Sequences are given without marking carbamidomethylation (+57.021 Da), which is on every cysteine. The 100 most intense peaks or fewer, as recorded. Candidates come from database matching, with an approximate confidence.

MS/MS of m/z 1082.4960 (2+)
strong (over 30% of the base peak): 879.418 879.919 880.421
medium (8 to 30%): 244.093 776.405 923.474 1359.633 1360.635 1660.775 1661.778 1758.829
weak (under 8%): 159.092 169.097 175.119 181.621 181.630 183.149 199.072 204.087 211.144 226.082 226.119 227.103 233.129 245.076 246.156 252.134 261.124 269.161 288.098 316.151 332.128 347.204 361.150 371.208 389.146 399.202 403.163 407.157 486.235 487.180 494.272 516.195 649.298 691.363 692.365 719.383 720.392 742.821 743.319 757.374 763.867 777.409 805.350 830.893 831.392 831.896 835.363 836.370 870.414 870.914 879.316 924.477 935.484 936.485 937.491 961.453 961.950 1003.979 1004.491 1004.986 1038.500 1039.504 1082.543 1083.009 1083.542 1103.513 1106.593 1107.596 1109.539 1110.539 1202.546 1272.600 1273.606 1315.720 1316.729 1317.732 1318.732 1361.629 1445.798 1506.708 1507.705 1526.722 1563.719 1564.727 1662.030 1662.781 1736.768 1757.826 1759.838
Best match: ENYPPGFSYADFGPQFTAR
P(correct): 0.99
Modified residues: none
Calculated monoisotopic mass: 2162.9698 Da
Explained intensity: 77%
Bond coverage: 16 of 18
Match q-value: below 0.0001
Organism: Cricetulus griseus
Measured neutral mass: 2162.977 Da
Fragment matches: y1 175.119, y2 246.156, y3 347.204, y4 494.272, y6 719.383, y7 776.405, y8 923.474, y9 1038.500, y10 1109.539, y11 1272.600, y12 1359.633, y13 1506.708, y14 1563.719, y15 1660.775, y15(2+) 830.893, y16 1757.826, y16(2+) 879.418, b2 244.093, b3 407.157, b7 805.350, y16-H2O(2+) 870.414, b2-H2O 226.082, b3-H2O 389.146, b4-NH3 487.180, internal PQ 226.119, internal YP-CO 233.129, internal PPG 252.134, internal YP 261.124, internal PPGF 399.202, internal PPGFS 486.235, internal PPGFSY 649.298, y6 13C 720.392, y7 13C 777.409, y15(2+) 13C 831.392, y15(2+) 13C2 831.896, y16(2+) 13C 879.919, y16(2+) 13C2 880.421, y8 13C 924.477, y9 13C 1039.504, y10 13C 1110.539, y11 13C 1273.606, y12 13C 1360.635, y12 13C2 1361.629, y13 13C 1507.705, y14 13C 1564.727, y15 13C 1661.778, y15 13C2 1662.781, y16 13C 1758.829, y16 13C2 1759.838
Further peaks fit a co-eluting peptide: ADEAEMAEPLGLPFPSATSTK (2+, m/z 1081.52): b5 516.195, y7 691.363, y9 935.484, y13 1315.720

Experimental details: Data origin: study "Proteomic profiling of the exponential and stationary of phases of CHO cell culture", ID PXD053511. The origin of the sample is Cricetulus griseus. enzyme=trypsin. MS instrument: Orbitrap Eclipse | fragmentation: HCD.